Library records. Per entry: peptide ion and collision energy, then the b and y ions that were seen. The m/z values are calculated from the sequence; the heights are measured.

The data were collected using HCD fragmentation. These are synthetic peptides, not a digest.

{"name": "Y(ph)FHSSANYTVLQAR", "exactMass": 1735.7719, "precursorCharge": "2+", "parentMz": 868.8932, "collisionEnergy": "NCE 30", "peakList": [[175.12, 260, "y1"], [246.16, 50, "y2"], [374.21, 60, "y3"], [487.30, 150, "y4"], [528.16, 539, "b3"], [586.37, 50, "y5"], [615.20, 200, "b4"], [673.84, 979, "y12^2+"], [687.41, 200, "y6"], [747.38, 50, "y13^2+"], [773.27, 50, "b6"], [850.48, 240, "y7"], [887.31, 60, "b7"], [964.52, 290, "y8"], [1035.56, 310, "y9"], [1050.37, 40, "b8"], [1122.59, 589, "y10"], [1209.62, 999, "y11"], [1346.68, 60, "y12"]]}

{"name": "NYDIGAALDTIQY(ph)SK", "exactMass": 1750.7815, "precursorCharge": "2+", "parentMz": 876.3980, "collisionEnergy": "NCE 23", "peakList": [[147.11, 30, "y1"], [234.14, 130, "y2"], [278.11, 420, "b2"], [393.14, 589, "b3"], [477.17, 130, "y3"], [506.22, 170, "b4"], [563.25, 100, "b5"], [605.23, 150, "y4"], [634.28, 170, "b6"], [680.33, 60, "y12^2+"], [705.32, 210, "b7"], [718.32, 40, "y5"], [737.84, 50, "y13^2+"], [818.40, 50, "b8"], [819.36, 190, "y6"], [934.39, 390, "y7"], [1047.48, 440, "y8"], [1118.51, 460, "y9"], [1189.55, 230, "y10"], [1246.57, 999, "y11"], [1359.66, 200, "y12"], [1474.68, 210, "y13"]]}

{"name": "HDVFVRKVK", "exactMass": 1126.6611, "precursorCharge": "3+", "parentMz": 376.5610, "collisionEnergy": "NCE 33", "peakList": [[147.11, 430, "y1"], [246.18, 120, "y2"], [253.09, 999, "b2"], [352.16, 420, "b3"], [374.28, 50, "y3"], [377.70, 120, "b6^2+"], [388.76, 90, "y6^2+"], [438.29, 100, "y7^2+"], [441.75, 420, "b7^2+"], [491.29, 90, "b8^2+"], [495.81, 160, "y8^2+"], [499.23, 180, "b4"], [530.38, 120, "y4"], [598.30, 50, "b5"], [629.45, 190, "y5"], [776.51, 440, "y6"], [882.49, 90, "b7"]]}

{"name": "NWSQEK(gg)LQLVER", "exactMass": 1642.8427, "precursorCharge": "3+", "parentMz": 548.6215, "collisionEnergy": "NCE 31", "peakList": [[175.12, 210, "y1"], [202.12, 10, "y3^2+"], [258.66, 20, "y4^2+"], [301.13, 420, "b2"], [304.16, 320, "y2"], [322.69, 30, "y5^2+"], [379.23, 30, "y6^2+"], [388.16, 50, "b3"], [403.23, 629, "y3"], [444.20, 20, "b6^2+"], [500.30, 80, "y7^2+"], [516.31, 999, "y4"], [564.82, 80, "y8^2+"], [628.85, 50, "y9^2+"], [644.37, 969, "y5"], [645.26, 60, "b5"], [672.37, 579, "y10^2+"], [757.46, 470, "y6"], [765.41, 60, "y11^2+"], [887.40, 50, "b6"], [999.59, 130, "y7"], [1128.64, 150, "y8"], [1256.70, 10, "y9"]]}

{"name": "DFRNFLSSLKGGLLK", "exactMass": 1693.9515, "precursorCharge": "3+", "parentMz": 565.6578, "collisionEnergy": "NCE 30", "peakList": [[147.11, 999, "y1"], [260.20, 226, "y2"], [263.10, 32, "b2"], [308.21, 193, "y6^2+"], [340.66, 161, "b5^2+"], [364.76, 161, "y7^2+"], [397.20, 129, "b6^2+"], [408.27, 290, "y8^2+"], [419.20, 64, "b3"], [430.30, 64, "y4"], [440.72, 129, "b7^2+"], [451.79, 387, "y9^2+"], [484.24, 32, "b8^2+"], [487.32, 805, "y5"], [508.33, 97, "y10^2+"], [533.25, 161, "b4"], [615.42, 741, "y6"], [633.34, 64, "b11^2+"], [638.88, 64, "y12^2+"], [661.85, 226, "b12^2+"], [680.32, 773, "b5"], [716.94, 32, "y13^2+"], [718.39, 387, "b13^2+"], [728.50, 193, "y7"], [774.93, 290, "b14^2+"], [793.40, 516, "b6"], [815.53, 322, "y8"], [880.43, 258, "b7"], [902.57, 612, "y9"], [967.46, 322, "b8"], [1080.55, 548, "b9"]]}

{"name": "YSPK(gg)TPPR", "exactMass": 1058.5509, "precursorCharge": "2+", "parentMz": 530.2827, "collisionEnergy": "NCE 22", "peakList": [[251.10, 70, "b2"], [369.22, 60, "y3"], [405.24, 999, "y6^2+"], [448.75, 60, "y7^2+"], [470.27, 30, "y4"], [590.29, 20, "b4"], [691.34, 40, "b5"], [809.46, 120, "y6"]]}

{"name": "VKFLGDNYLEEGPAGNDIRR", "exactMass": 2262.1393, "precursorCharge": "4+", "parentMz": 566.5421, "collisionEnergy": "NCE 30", "peakList": [[175.12, 80, "y1"], [222.66, 30, "y3^2+"], [244.14, 10, "y6^3+"], [300.17, 40, "y8^3+"], [319.17, 30, "y9^3+"], [365.70, 70, "y6^2+"], [387.71, 20, "b7^2+"], [401.22, 50, "y7^2+"], [442.90, 10, "y12^3+"], [444.30, 60, "y3"], [449.75, 260, "y8^2+"], [469.24, 40, "b8^2+"], [478.26, 699, "y9^2+"], [542.78, 639, "y10^2+"], [607.30, 999, "y11^2+"], [663.84, 270, "y12^2+"], [730.40, 20, "y6"], [745.37, 40, "y13^2+"], [774.41, 230, "b7"], [801.43, 30, "y7"], [937.48, 320, "b8"], [1050.56, 50, "b9"]]}

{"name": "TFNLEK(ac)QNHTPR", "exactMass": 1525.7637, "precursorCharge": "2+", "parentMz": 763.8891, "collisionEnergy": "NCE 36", "peakList": [[175.12, 609, "y1"], [249.12, 440, "b2"], [272.17, 919, "y2"], [363.17, 440, "b3"], [373.22, 400, "y3"], [510.28, 420, "y4"], [624.32, 549, "y5"], [752.38, 609, "y6"], [922.49, 939, "y7"], [1051.53, 999, "y8"], [1164.61, 200, "y9"], [1278.65, 539, "y10"]]}